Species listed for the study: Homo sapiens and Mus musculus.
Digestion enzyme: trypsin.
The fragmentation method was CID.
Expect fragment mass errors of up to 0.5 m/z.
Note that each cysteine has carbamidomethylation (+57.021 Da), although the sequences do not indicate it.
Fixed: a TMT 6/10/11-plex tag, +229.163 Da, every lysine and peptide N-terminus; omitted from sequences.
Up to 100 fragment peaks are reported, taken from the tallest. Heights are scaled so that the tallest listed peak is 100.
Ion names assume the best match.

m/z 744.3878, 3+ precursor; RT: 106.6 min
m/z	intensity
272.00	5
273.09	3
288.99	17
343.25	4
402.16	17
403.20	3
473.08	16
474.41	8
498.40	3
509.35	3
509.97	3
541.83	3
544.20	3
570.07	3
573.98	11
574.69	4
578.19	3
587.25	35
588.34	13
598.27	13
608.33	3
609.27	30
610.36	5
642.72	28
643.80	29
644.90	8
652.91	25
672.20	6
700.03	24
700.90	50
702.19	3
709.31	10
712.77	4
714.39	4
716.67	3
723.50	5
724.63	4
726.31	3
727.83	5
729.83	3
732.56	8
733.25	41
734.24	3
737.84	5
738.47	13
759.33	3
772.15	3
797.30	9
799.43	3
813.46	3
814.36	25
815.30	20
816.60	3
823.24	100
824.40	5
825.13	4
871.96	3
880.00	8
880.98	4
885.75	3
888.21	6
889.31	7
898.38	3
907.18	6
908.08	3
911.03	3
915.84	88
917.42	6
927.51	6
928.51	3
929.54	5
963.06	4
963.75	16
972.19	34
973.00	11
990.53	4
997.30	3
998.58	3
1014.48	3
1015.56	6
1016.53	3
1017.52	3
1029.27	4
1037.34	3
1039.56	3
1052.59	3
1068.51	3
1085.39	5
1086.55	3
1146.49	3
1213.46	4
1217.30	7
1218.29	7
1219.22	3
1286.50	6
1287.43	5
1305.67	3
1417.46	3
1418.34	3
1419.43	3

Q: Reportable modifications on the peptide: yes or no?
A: None.

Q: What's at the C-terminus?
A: Arginine (R).

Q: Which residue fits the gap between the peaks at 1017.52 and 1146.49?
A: The interval measures 128.97 and matches glutamate (E), residue mass 129.04.

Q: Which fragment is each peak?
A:
mz,ion
288.99,y2
343.25,b1
402.16,y3
403.20,y3 iso1
473.08,y4
544.20,b4
573.98,b9(2+)
587.25,y5
588.34,y5 iso1
609.27,b10(2+)
643.80,b11-H2O(2+)
652.91,b11(2+)
700.03,y6 or b12-H2O(2+)
709.31,b12(2+)
738.47,prec-H2O(3+)
759.33,b6
797.30,y7-NH3
814.36,y7
823.24,b14(2+)
915.84,b16(2+)
927.51,y8
928.51,y8 iso1
972.19,b17(2+)
1014.48,y9
1017.52,b8
1085.39,y10
1086.55,y10 iso1
1146.49,b9

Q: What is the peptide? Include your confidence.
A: LSGGQSEEEASLNLNAINR
Reliability: 99%